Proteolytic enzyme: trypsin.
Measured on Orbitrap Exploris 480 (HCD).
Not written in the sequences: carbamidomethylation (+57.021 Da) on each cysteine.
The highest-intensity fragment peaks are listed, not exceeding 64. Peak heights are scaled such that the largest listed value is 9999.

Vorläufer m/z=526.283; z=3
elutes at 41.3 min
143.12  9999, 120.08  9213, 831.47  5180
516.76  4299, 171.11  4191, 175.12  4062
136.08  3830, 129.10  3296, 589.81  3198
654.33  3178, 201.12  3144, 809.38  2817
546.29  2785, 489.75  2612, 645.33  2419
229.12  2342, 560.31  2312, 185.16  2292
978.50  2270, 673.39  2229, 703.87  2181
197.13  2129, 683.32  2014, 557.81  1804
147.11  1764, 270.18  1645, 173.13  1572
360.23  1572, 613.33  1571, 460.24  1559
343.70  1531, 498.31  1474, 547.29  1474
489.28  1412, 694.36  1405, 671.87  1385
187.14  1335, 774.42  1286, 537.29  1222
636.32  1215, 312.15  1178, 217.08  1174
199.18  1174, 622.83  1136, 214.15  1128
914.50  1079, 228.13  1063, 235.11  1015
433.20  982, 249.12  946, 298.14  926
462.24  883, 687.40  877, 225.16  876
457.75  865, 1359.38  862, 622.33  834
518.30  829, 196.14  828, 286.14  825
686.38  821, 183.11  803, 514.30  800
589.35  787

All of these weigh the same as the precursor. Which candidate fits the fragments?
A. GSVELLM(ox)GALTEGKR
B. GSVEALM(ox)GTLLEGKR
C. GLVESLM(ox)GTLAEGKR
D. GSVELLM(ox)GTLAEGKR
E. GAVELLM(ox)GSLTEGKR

GLVESLM(ox)GTLAEGKR (C). The b and y ions that match come to 7 for A, 3 for B, 14 for C, 9 for D and 4 for E.

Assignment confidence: near certain
Fragment assignments:
- 143.12: a2
- 171.11: b2
- 173.13: int SL-CO
- 175.12: y1
- 183.11: int SL-H2O
- 201.12: int SL
- 217.08: int ES
- 229.12: int VE
- 270.18: b3
- 360.23: y3
- 457.75: y9-CH4SO++
- 489.28: y4
- 489.75: y9++
- 514.30: y10-CH4SO++
- 537.29: y10-H2O++
- 546.29: y10++
- 557.81: y11-CH4SO++
- 560.31: y5
- 589.81: y11++
- 622.33: y12-CH4SO++
- 622.83: y12-CH4SO++ isotope
- 645.33: y12-H2O++
- 654.33: y12++
- 671.87: y13-CH4SO++
- 673.39: y6
- 703.87: y13++
- 831.47: y8
- 914.50: y9-CH4SO
- 978.50: y9